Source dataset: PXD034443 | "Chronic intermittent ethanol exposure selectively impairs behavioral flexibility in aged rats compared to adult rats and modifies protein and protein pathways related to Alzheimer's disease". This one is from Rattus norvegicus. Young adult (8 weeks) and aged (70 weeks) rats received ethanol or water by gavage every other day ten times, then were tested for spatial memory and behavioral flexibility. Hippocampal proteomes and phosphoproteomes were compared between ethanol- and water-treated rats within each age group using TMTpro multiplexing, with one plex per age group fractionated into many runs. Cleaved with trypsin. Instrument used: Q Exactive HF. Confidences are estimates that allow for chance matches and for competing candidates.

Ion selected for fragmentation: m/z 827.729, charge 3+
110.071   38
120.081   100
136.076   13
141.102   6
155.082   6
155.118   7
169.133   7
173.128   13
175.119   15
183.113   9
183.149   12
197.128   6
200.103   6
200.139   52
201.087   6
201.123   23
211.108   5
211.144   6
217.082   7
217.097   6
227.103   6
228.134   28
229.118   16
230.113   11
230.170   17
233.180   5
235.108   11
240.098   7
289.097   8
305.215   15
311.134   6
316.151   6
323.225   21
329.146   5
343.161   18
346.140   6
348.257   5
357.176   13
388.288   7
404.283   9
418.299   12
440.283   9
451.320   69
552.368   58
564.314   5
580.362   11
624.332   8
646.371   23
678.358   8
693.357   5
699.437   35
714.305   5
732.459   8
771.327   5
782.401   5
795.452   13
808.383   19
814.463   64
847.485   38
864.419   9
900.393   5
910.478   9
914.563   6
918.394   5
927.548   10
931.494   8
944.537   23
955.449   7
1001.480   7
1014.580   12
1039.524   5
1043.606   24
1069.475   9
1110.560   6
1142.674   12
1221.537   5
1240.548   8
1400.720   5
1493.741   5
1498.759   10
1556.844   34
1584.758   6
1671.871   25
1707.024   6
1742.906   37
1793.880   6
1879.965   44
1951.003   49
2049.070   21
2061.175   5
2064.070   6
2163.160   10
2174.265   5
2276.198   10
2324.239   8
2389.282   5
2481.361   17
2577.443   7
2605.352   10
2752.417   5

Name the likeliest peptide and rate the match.
- NIDADGQGFC[Carbamidomethyl]QGGFSIDFTK[TMTpro] | 0.99

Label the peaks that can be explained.
120.081 -> imm. F, 200.139 -> a2+, 211.108 -> b2-NH3+, 228.134 -> b2+, 305.215 -> intact tag, 316.151 -> internal SID, 343.161 -> b3+, 451.320 -> y1+, 552.368 -> y2+, 699.437 -> y3+, 714.305 -> b7+, 771.327 -> b8+, 782.401 -> y11++, 814.463 -> y4+, 900.393 -> b9-H2O+, 918.394 -> b9+, 927.548 -> y5+, 1014.580 -> y6+

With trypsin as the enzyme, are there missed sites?
Zero missed sites.

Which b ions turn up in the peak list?
b2, b3, b7, b8 and b9.

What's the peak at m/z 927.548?
The peak at m/z 927.548 comes from y5+, that is, the last 5 residues (IDFTK), charge 1+.

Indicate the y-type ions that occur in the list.
y1, y2, y3, y4, y5, y6 and y11.